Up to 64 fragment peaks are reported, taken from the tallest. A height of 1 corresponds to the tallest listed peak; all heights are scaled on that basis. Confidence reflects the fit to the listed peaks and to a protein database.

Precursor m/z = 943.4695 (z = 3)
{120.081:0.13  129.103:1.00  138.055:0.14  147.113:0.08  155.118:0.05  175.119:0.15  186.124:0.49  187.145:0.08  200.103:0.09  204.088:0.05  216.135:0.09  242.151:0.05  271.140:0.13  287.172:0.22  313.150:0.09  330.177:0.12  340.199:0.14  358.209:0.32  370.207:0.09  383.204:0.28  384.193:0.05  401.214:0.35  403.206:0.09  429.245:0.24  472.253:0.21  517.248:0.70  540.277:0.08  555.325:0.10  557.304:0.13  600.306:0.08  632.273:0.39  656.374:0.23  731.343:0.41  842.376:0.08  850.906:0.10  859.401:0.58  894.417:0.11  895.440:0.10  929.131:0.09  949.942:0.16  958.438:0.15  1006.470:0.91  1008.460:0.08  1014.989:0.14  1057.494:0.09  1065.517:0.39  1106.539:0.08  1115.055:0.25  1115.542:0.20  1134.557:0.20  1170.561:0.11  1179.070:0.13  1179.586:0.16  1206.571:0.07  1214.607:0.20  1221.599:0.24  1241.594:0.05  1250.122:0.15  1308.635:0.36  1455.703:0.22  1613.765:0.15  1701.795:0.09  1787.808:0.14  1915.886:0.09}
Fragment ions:
175.119 y1
403.206 y3
517.248 y4
632.273 y5
731.343 y6
859.401 y7
1006.470 y8
1134.557 y9
1221.599 y10
1308.635 y11
1455.703 y12
1613.765 y14
850.906 y15++
1787.808 y16
894.417 y16++
1915.886 y17
958.438 y17++
1014.989 y18++
1065.517 y19++
1115.055 y20++
1179.070 y21++
1214.607 y22++
1250.122 y23++
330.177 b3
401.214 b4
472.253 b5
600.306 b6
842.376 y7-NH3
949.942 y17-NH3++
1106.539 y20-NH3++
1170.561 y21-NH3++
1241.594 y23-NH3++
313.150 b3-NH3
383.204 b4-H2O
384.193 b4-NH3
200.103 internal AQ
216.135 internal SK
242.151 internal IQ
271.140 internal AAQ
370.207 internal AAQV
120.081 immonium F
Sequence: TGK[Carbamyl]AAQVTIQSSGTFSSKFQVDNNNR
Estimated probability: 75%
Lower-ranked matches: [Carbamyl]-TGKAAQVTIQSSGTFSSKFQVDNNNR (15%)

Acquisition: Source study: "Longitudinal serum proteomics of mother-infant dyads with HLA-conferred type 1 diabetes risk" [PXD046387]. The sample comes from Homo sapiens. Recorded for this sample: material: serum; clinical group: HLA-conferred type 1 diabetes risk. Digested with trypsin. Data were collected with HCD fragmentation on Q Exactive HF.